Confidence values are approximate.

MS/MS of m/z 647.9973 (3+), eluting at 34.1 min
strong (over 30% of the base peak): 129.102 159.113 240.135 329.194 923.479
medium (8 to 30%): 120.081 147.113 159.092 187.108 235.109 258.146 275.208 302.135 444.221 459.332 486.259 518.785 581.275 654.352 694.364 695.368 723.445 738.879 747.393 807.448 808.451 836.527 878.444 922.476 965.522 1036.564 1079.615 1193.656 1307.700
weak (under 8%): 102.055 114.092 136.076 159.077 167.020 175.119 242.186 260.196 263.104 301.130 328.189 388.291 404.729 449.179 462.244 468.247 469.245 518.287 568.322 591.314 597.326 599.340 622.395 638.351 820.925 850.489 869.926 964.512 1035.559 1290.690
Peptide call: SVDFWNNNEITYALKK (confidence 99%)
Formula: C89H132N22O27 | Precursor mass error: +3.5 ppm | Intensity explained: 46% | Backbone bonds with an ion: 13 of 15 | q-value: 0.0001 | Protein match: Methyl coenzyme M reductase, component A2 (atwA, Q6LZK7) | Precursor neutral mass: 1940.970 Da | Order not fixed by the main ion series: S1-V2, N8-E9
Peaks accounted for: 147.113 y(1); 275.208 y(2); 388.291 y(3); 459.332 y(4); 622.395 y(5); 723.445 y(6); 836.527 y(7); 1079.615 y(9); 1193.656 y(10); 597.326 y(10) 2+; 1307.700 y(11); 654.352 y(11) 2+; 747.393 y(12) 2+; 820.925 y(13) 2+; 878.444 y(14) 2+; 187.108 b(2); 302.135 b(3); 129.102 y(1)-H2O; 738.879 y(12)-NH3 2+; 869.926 y(14)-NH3 2+; 159.113 a(2); 235.109 internal-YA; 242.186 internal-LK; 263.104 internal-DF; 301.130 internal-WN; 102.055 imm(E); 120.081 imm(F); 136.076 imm(Y); 159.092 imm(W)

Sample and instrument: The study covers Nitratidesulfovibrio vulgaris str. Hildenborough and Methanococcus maripaludis S2. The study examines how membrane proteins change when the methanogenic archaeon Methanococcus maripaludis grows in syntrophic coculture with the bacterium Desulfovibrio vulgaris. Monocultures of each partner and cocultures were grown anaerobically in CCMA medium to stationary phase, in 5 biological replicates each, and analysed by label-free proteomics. Conditions of this sample: treatment: monoculture; material: whole cells; medium: CCMA medium, anaerobic, 37 °C; time: stationary phase. Digestion protease: trypsin. Acquisition details: instrument Orbitrap Exploris 480, fragmentation HCD.